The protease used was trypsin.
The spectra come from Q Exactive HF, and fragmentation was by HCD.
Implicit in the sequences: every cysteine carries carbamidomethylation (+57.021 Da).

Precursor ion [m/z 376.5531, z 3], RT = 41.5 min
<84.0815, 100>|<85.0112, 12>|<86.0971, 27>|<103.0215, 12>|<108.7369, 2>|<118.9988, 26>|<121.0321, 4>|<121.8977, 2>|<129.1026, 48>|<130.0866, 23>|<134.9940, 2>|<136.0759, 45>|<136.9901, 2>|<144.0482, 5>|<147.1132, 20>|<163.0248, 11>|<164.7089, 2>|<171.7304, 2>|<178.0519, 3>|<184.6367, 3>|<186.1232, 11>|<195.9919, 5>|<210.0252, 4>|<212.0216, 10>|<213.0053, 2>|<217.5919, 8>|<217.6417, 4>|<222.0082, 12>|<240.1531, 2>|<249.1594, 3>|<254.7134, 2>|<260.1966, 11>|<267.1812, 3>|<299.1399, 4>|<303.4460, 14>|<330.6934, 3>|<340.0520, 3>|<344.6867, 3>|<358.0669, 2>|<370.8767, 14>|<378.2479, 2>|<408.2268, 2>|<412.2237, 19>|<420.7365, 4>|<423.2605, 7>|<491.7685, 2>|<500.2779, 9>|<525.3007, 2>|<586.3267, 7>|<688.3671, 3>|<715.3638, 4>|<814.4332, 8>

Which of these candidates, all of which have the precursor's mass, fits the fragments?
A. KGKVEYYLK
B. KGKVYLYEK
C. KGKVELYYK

KGKVEYYLK, labeled A.

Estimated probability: 99%
Fragment matches:
84.0815  K-NH3 immonium
129.1026  y1-H2O
136.0759  Y immonium
86.0971  L/I immonium
130.0866  y1-NH3
147.1132  y1
370.8767  p-NH3^3+
260.1966  y2
186.1232  b2
500.2779  y8^2+
814.4332  y6
586.3267  y4
423.2605  y3
715.3638  y5
688.3671  b6-NH3
344.6867  b6-NH3^2+
491.7685  y8-NH3^2+
525.3007  b5-NH3